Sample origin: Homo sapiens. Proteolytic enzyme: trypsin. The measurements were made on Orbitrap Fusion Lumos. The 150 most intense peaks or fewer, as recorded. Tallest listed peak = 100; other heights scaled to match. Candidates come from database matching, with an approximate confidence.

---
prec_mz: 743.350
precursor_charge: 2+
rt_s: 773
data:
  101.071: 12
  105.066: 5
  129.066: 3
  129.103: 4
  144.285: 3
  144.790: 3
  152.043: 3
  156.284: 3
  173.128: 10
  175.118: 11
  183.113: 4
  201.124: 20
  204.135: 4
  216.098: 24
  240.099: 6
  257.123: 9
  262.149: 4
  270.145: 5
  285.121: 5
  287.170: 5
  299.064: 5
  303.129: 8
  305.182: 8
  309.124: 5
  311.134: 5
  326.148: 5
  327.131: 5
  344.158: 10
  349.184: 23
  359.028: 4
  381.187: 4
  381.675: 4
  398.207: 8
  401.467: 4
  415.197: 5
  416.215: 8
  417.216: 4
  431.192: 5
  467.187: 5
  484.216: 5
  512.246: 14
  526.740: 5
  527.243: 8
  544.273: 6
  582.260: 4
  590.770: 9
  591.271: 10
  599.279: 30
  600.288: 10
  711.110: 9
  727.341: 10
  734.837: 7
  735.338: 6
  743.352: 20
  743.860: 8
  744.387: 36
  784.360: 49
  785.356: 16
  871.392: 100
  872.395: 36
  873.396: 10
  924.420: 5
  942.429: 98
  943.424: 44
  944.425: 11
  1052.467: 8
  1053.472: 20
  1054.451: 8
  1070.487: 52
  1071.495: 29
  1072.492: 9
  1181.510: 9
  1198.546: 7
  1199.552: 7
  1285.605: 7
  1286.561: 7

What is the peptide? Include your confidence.
LSSQQASGQSYSSR (99%)

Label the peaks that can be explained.
871.39  y8
942.43  y9
1070.49  y10
784.36  y7
943.42  y9 isotope
872.40  y8 isotope
599.28  y5
1071.50  y10 isotope
216.10  int(SQ)
349.18  y3
743.35  prec++
201.12  b2
512.25  y4
101.07  imm(Q)
175.12  y1
944.43  y9 2nd isotope
344.16  int(SQQ)
173.13  a2
591.27  y11-H2O++ isotope
600.29  y5 isotope
727.34  y6
873.40  y8 2nd isotope
1181.51  y11-NH3
590.77  y11-H2O++
257.12  int(QQ)
1072.49  y10 2nd isotope
743.86  prec++ isotope
398.21  b4-H2O
416.22  b4
303.13  int(SSQ)
527.24  b5-NH3
1199.55  y11 isotope
734.84  prec-NH3++
1198.55  y11
735.34  prec-NH3++ isotope
544.27  b5
526.74  y10-H2O++
270.15  b3-H2O
285.12  int(SSQ-H2O)
431.19  int(SSQQ)
415.20  int(SQQA)
924.42  y9-H2O
326.15  int(SQQ-H2O)
262.15  y2
417.22  b4 isotope
183.11  b2-H2O

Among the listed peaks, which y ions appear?
y1, y2, y3, y4, y5, y6, y7, y8, y9, y10 and y11.

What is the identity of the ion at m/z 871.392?
That's y8 at m/z 871.392, in other words the last 8 residues (SGQSYSSR), charge 1+.

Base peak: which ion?
The peak at m/z 871.392 is the ion y8, which here means the last 8 residues (SGQSYSSR), charge 1+.

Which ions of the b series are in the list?
b2, b4 and b5.